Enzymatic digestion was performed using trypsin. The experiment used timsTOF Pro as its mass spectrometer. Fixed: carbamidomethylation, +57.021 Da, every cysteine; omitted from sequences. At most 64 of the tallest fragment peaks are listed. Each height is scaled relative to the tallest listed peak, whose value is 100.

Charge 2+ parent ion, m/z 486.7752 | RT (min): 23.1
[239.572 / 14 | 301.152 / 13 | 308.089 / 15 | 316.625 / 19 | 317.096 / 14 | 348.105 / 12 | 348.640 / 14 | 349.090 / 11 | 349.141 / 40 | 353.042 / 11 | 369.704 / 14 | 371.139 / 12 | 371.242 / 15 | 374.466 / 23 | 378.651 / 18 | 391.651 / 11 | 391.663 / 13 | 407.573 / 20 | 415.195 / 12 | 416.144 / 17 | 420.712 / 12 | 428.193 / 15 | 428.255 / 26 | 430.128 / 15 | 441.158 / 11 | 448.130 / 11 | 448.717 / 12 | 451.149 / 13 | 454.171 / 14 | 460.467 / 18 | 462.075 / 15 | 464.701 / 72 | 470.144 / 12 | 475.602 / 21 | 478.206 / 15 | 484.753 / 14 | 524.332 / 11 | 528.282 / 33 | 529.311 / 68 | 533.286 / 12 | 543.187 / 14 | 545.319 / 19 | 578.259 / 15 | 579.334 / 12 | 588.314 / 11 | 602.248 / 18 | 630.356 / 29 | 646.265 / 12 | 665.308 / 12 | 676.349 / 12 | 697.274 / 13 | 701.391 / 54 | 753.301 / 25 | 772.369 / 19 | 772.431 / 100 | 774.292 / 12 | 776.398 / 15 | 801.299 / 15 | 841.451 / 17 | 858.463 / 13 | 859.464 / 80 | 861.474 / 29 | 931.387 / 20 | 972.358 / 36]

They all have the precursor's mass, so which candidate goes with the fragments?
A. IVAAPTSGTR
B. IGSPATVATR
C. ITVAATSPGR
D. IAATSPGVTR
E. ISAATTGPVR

It's E: ISAATTGPVR. Matched fragment ions of the b and y series: 1 for A, 1 for B, 2 for C, 2 for D and 7 for E.

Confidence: confident
Identified fragments: y3 (371.242), y4 (428.255), y5 (529.311), y6 (630.356), y7 (701.391), y8 (772.431), y9-H2O (841.451), y9 (859.464)